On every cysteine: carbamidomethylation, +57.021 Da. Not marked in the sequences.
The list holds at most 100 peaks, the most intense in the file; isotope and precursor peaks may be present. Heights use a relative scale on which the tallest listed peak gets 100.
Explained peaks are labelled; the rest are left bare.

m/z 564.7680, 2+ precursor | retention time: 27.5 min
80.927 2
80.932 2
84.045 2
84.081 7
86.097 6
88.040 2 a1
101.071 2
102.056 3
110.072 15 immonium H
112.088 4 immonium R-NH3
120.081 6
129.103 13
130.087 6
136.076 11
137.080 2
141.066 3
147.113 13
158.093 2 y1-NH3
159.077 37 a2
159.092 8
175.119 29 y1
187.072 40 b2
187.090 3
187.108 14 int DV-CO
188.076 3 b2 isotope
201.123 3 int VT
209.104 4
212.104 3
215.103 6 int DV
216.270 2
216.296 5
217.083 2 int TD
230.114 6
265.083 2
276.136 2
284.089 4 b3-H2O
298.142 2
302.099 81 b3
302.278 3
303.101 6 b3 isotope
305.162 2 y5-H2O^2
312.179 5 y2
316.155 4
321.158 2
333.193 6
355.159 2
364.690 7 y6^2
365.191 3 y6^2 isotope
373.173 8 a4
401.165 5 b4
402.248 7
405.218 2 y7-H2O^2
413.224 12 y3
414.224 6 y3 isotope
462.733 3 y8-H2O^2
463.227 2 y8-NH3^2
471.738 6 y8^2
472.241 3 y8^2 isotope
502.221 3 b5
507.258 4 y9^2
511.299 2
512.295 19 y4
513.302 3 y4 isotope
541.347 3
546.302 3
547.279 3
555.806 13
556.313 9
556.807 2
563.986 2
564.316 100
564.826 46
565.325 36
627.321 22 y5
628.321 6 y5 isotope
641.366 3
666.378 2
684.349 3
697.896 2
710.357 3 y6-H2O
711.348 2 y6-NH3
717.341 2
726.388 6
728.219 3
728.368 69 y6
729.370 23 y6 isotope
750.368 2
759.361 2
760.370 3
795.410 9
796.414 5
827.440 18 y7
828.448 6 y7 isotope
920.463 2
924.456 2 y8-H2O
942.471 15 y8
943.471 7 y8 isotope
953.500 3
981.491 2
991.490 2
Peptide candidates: {"DADVTDVTHR": "firm"}
Mods: none | Bond coverage: 9 of 9 | Source protein: Peptidyl-prolyl cis-trans isomerase (Esi_0079_0074, D7G6P5) | Protein's organism: Ectocarpus siliculosus | Order not fixed by the main ion series: none

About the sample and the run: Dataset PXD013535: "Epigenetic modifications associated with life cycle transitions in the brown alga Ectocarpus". Taxonomy: Ectocarpus siliculosus. Conditions of this sample: strain: Ec32; material: histones from isolated nuclei; extract: acid-extracted histones, SDS-PAGE gel band, protease digest. Protein digestion was performed with trypsin. Instrument: Q Exactive HF-X, HCD.